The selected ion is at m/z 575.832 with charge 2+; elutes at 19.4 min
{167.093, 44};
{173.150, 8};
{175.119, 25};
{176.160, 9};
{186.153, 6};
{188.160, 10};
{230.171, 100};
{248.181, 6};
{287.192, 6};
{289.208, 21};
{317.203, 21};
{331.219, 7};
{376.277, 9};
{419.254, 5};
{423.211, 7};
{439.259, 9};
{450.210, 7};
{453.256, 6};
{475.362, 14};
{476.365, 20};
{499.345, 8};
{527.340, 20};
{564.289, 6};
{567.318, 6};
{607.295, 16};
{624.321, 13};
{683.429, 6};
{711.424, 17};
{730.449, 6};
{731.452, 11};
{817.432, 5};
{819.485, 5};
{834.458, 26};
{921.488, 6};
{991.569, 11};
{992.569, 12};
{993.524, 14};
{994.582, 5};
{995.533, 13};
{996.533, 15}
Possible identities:
1. [+229.1629]-SPLPSH[+57.0215]AR (strong, 90%)
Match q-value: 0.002 | Protein: Isoform 4 of Myelin basic protein (Mbp, P04370-4) | Location: 66-73
Peak identities: y1 (175.119); tag ion (230.171); a1 (289.208); b1 (317.203); y3-NH3 (423.211); internal-PSH[+57.0215]A (450.210); b6++ (453.256); a3 (499.345); b3 (527.340); precursor-NH3++ (567.318); y5-NH3 (607.295); y5 (624.321); a5 (683.429); b5 (711.424); y7-NH3 (817.432); y7 (834.458)

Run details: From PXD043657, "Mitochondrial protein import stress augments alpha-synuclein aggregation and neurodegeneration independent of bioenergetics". Sample: Mus musculus. Recorded for this sample: material: spinal cord, Triton X-100 insoluble fraction; extract: 0.5% Triton X-100 insoluble fraction. Proteins were cut into peptides with trypsin. The instrument in this experiment was Orbitrap Fusion Lumos.